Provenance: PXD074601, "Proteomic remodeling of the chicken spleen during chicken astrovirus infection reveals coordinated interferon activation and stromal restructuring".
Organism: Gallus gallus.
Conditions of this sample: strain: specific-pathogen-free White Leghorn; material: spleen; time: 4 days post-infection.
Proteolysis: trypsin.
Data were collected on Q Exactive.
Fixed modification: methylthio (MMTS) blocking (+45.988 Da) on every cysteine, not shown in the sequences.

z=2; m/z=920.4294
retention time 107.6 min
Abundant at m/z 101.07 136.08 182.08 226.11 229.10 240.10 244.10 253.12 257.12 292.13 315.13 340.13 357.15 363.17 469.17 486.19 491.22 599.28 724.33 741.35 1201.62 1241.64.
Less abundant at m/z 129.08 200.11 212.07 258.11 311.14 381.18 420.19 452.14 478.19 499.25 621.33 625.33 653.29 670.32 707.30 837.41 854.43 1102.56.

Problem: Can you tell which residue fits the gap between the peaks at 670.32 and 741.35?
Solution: The gap is 71.03, which matches alanine (A), residue mass 71.04.

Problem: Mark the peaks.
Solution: 182.08 (y(1) +Y), 253.12 (y(2) +A), 381.18 (y(3) +Q), 229.10 (b(2) +NN), 357.15 (b(3) +Q), 486.19 (b(4) +E), 599.28 (b(5) +I), 670.32 (b(6) +A), 741.35 (b(7) +A), 854.43 (b(8) +I), 363.17 (y(3)-H2O), 491.22 (y(4)-H2O), 340.13 (b(3)-NH3), 469.17 (b(4)-NH3), 653.29 (b(6)-NH3), 724.33 (b(7)-NH3), 837.41 (b(8)-NH3), 240.10 (QE-H2O internal), 257.12 (QQ internal), 258.11 (QE internal), 292.13 (YQ internal), 315.13 (NEA internal), 420.19 (YQQ internal), 478.19 (NEAY internal), 101.07 (imm. Q), 136.08 (imm. Y)

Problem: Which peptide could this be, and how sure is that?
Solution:
- NNQEIAAINEAYQQAY (confidence 99%)

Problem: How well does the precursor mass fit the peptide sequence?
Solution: Referenced to the computed m/z of 920.4290, the error is +0.4 ppm.

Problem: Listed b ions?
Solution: b2, b3, b4, b5, b6, b7 and b8.